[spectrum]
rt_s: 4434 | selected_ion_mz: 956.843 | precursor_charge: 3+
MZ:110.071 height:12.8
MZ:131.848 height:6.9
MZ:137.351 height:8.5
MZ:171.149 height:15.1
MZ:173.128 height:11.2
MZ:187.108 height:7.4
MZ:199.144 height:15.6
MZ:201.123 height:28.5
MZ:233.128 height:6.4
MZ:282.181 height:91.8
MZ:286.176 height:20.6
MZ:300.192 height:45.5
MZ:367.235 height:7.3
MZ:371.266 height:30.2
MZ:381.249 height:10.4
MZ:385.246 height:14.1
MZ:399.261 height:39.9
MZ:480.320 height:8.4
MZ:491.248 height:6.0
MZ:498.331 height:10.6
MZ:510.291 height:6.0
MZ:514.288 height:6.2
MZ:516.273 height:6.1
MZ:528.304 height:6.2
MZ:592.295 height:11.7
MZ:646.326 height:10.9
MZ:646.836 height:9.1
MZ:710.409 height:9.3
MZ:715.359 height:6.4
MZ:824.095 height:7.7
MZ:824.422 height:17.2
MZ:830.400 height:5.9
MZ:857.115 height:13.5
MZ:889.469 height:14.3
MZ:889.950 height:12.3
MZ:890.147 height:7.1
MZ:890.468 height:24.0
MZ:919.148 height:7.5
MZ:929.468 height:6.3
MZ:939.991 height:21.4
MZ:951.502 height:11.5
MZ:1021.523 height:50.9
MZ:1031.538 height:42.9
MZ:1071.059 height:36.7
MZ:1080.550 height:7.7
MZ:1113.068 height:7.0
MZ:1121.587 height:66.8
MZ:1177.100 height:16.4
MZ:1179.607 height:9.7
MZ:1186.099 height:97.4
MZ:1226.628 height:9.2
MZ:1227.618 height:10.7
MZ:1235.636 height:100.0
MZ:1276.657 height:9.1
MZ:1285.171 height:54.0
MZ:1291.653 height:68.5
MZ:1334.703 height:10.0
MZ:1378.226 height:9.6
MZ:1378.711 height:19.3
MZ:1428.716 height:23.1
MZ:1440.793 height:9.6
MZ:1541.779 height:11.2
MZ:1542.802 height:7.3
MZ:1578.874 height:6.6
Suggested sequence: ISVVVETVYTHVLHPYPTQITQSEK, probability 99%
Mods: none | Explained intensity: 82% | Backbone bonds with an ion: 15 of 24 | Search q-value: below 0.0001 | From protein: Dolichyl-diphosphooligosaccharide--protein glycosyltransferase subunit 1 (Rpn1, Q91YQ5) | Species: Mus musculus | Order taken from the database: H11-L13, P15-Y16, P17-I20, Q22-K25
Peak labels: 1235.636 is y21(2+), 1186.099 is y20(2+), 282.181 is b3-18, 1291.653 is y11, 1121.587 is y19(2+), 1285.171 is y22(2+), 1021.523 is y17(2+), 300.192 is b3, 1031.538 is y9, 399.261 is b4, 1071.059 is y18(2+), 371.266 is a4, 201.123 is b2, 1428.716 is y12, 939.991 is y16(2+), 286.176 is int SVV, 1177.100 is y20-18(2+), 199.144 is int VV, 171.149 is int VV-28, 889.469 is y15(2+), 385.246 is int SVVV, 857.115 is y22(3+), 110.071 is imm(H), 592.295 is y5, 173.128 is a2, 646.326 is y11(2+), 498.331 is b5, 381.249 is b4-18, 1334.703 is y23(2+), 1378.226 is y24(2+), 710.409 is b7-18, 1226.628 is y21-18(2+), 1276.657 is y22-17(2+), 480.320 is b5-18, 919.148 is y24(3+), 187.108 is int SV, 1113.068 is y19-17(2+), 516.273 is y9(2+), 491.248 is y4

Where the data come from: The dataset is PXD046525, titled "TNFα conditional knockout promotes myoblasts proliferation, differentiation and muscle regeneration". Source organism: Mus musculus. Recorded for this sample: material: primary myoblasts; genotype: floxed control (Tnf flox); time: 2 days differentiation; extract: nuclear protein fraction. Proteolytic enzyme: trypsin. Recorded with HCD fragmentation (instrument: Orbitrap Exploris 480).